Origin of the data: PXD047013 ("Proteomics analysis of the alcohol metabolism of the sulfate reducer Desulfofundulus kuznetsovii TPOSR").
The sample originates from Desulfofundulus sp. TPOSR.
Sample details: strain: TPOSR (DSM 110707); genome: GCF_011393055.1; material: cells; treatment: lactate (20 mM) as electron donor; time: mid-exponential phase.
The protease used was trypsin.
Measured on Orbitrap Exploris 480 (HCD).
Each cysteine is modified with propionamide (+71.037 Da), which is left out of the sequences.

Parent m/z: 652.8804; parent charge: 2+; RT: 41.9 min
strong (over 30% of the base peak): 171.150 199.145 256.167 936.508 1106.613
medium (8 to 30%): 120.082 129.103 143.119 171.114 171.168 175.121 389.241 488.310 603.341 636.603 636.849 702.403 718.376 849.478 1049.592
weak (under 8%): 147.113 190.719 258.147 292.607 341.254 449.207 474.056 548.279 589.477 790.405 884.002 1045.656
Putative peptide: VVGLSFVDVLEK (firm, 99%)
Modifications: none; Chemical formula: C61H101N13O18; Precursor error: +5.7 ppm; Share of listed intensity explained: 81%; Backbone bonds with an ion: 8 of 11; From protein: Succinate--CoA ligase [ADP-forming] subunit alpha (sucD, A0A1M6BJV2); Residues: 183-194
Assignments:
120.082: immonium F
129.103: y1-H2O
143.119: internal-GL-CO
147.113: y1
171.114: internal-GL
171.150: a2
199.145: b2
256.167: b3
258.147: y2-H2O
389.241: y3
449.207: internal-SFVD
488.310: y4
702.403: y6
849.478: y7
936.508: y8
1049.592: y9
1106.613: y10